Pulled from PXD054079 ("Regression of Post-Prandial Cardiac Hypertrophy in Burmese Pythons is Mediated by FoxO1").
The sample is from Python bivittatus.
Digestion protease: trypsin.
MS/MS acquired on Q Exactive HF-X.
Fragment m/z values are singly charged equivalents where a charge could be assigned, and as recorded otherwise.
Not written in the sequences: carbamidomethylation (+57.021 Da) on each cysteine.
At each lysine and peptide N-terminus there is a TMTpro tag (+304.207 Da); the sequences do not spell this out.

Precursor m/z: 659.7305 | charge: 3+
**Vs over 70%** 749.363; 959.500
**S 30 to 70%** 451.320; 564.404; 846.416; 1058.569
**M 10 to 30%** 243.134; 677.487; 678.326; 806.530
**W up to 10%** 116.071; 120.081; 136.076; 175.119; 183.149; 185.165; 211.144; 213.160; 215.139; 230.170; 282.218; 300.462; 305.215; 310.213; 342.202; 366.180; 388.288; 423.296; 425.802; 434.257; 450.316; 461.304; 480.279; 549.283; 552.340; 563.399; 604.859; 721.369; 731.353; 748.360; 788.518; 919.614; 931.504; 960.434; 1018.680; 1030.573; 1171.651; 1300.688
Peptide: EDEAPIVLELLK
Chance of being right: 0.99
Other contenders: none found
PTMs: only the fixed ones
Molecular formula: C78[13C]14H155N15[15N]4O27
Monoisotopic mass: 1976.1691 Da
Backbone bonds with an ion: 11 of 11
Protein match: Probable N-acetyltransferase 14 (NAT14, A0A9F2R4B2)
Position in protein: 16-27
Species: Python bivittatus
Order taken from the database: none
Ions assigned: 749.36 = b4, 959.50 = b6, 451.32 = y1, 846.42 = b5, 1058.57 = b7, 564.40 = y2, 677.49 = y3, 678.33 = b3, 806.53 = y4, 243.13 = LE internal, 931.50 = a6, 183.15 = PI-CO internal, 211.14 = PI internal, 919.61 = y5, 310.21 = PIV internal, 213.16 = IV internal, 731.35 = b4-H2O, 305.22 = intact tag, 185.17 = IV-CO internal, 215.14 = LE-CO internal, 1171.65 = b8, 549.28 = b2, 342.20 = VLE internal, 788.52 = y4-H2O, 1030.57 = a7, 721.37 = a4, 1300.69 = b9, 552.34 = PIVLE internal, 434.26 = b1, 423.30 = PIVL internal, 1018.68 = y6